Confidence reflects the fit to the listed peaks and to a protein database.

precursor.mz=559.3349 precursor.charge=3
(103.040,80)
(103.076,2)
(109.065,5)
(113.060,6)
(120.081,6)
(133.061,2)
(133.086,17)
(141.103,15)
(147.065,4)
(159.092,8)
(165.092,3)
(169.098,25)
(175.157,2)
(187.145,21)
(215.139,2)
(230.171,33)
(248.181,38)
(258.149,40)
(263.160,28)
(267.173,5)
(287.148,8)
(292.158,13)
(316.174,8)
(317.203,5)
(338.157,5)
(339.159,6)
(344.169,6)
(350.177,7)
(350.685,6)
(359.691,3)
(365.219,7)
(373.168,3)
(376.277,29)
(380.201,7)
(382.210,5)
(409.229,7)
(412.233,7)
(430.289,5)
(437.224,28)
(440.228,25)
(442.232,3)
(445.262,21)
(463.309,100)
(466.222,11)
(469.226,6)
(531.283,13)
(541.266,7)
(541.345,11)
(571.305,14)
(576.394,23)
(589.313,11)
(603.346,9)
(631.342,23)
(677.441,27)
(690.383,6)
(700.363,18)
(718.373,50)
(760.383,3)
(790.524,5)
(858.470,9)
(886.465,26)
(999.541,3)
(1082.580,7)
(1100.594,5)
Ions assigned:
  159.092 Imm-W
  230.171 tag ion
  317.203 b1
  376.277 y1
  445.262 b2
  463.309 y2
  576.394 y3
  603.346 a3
  631.342 b3
  677.441 y4
  690.383 a4
  700.363 b4-H2O
  718.373 b4
  790.524 y5
  858.470 a6
  886.465 b6
  999.541 b7
  1082.580 b8-H2O
  1100.594 b8
Best candidate: (+229.16)-SQWSPALTISK(+229.16)
Match confidence: 99%
PTMs: a TMT 6/10/11-plex tag on the N-terminus and a TMT 6/10/11-plex tag on K11 | Monoisotopic mass: 1674.9711 Da | Explained intensity: 43% | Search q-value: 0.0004 | Precursor neutral mass: 1674.983 Da | Residues the ladder does not order: P5-A6

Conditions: Sample from Mus musculus. Digestion protease: trypsin. MS used: Q Exactive HF.